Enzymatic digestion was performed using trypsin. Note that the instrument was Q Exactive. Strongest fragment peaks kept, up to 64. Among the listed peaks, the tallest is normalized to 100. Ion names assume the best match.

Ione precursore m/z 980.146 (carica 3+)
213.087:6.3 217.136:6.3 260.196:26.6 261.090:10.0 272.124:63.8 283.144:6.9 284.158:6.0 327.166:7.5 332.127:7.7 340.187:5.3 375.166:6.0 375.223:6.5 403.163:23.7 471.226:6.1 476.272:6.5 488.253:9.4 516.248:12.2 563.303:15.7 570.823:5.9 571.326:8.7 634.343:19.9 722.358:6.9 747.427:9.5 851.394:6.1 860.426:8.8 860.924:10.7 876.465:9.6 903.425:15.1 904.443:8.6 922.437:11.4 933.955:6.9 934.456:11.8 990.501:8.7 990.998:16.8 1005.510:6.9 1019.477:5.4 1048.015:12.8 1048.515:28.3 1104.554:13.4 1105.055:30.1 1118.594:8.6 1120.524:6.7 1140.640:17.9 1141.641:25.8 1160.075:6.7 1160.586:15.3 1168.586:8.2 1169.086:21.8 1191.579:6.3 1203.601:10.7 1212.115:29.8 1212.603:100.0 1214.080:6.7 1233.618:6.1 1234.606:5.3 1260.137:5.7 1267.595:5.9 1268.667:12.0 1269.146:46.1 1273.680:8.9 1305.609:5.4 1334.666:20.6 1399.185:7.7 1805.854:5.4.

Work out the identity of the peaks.
260.20 = y2 | 375.22 = y3 | 476.27 = y4 | 563.30 = y5 | 634.34 = y6 | 747.43 = y7 | 876.47 = y8 | 1005.51 = y9 | 1118.59 = y10 | 1233.62 = y11 | 860.43 = y15^2 | 933.96 = y16^2 | 990.50 = y17^2 | 1048.02 = y18^2 | 1104.55 = y19^2 | 1168.59 = y20^2 | 1212.12 = y21^2 | 272.12 = b3 | 403.16 = b4 | 516.25 = b5 | 1160.08 = y20-NH3^2 | 1203.60 = y21-NH3^2 | 1260.14 = y22-NH3^2 | 375.17 = a4 | 488.25 = a5 | 332.13 = int. AEM | 860.92 = y15^2 13C | 934.46 = y16^2 13C | 991.00 = y17^2 13C | 1048.52 = y18^2 13C | 1105.06 = y19^2 13C | 1160.59 = y20-NH3^2 13C | 1169.09 = y20^2 13C

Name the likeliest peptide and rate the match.
AAEMLSQLDLFSRNEDLEEIASTDLK, very strong

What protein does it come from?
Immunoglobulin-binding protein 1 (IGBP1, P78318, Homo sapiens), residues 52 to 77.